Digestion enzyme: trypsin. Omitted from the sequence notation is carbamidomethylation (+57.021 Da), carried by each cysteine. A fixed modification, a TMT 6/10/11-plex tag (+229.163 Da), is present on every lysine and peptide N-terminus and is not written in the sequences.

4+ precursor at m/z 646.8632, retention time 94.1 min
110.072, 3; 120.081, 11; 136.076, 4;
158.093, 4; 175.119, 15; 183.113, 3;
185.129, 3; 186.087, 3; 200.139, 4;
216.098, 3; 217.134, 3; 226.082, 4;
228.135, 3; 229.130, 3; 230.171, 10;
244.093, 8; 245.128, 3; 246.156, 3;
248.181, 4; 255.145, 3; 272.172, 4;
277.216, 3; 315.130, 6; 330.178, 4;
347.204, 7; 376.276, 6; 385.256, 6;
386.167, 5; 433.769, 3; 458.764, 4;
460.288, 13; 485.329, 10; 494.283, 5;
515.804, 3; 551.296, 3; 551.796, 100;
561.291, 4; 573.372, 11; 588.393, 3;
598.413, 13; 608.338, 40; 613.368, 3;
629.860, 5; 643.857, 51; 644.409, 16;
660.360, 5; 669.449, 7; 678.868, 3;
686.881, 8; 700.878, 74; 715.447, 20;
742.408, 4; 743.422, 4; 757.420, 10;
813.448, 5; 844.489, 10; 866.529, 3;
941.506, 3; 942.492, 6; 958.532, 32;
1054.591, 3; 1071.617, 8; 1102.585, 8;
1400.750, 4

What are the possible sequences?
RTPGFAGADLANLLNEAAILTAR [99%]

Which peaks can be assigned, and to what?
[(120.08, "imm. F"), (158.09, "y1-NH3"), (175.12, "y1"), (185.13, "int. LA"), (186.09, "int. AN"), (200.14, "int. NL-CO"), (216.10, "int. NE-CO"), (226.08, "int. NE-H2O"), (228.14, "int. NL"), (229.13, "y2-NH3"), (230.17, "whole tag"), (244.09, "int. NE"), (246.16, "y2"), (315.13, "int. NEA"), (330.18, "y3-NH3"), (347.20, "y3"), (386.17, "int. NEAA"), (458.76, "b7++"), (460.29, "y4"), (494.28, "b8++"), (551.80, "b9++"), (573.37, "y5"), (608.34, "b10++"), (643.86, "b11++"), (644.41, "y6"), (700.88, "b12++"), (715.45, "y7"), (757.42, "b13++"), (844.49, "y8"), (941.51, "y9-NH3"), (958.53, "y9"), (1054.59, "y10-NH3"), (1071.62, "y10"), (1102.59, "b9"), (1400.75, "b12")]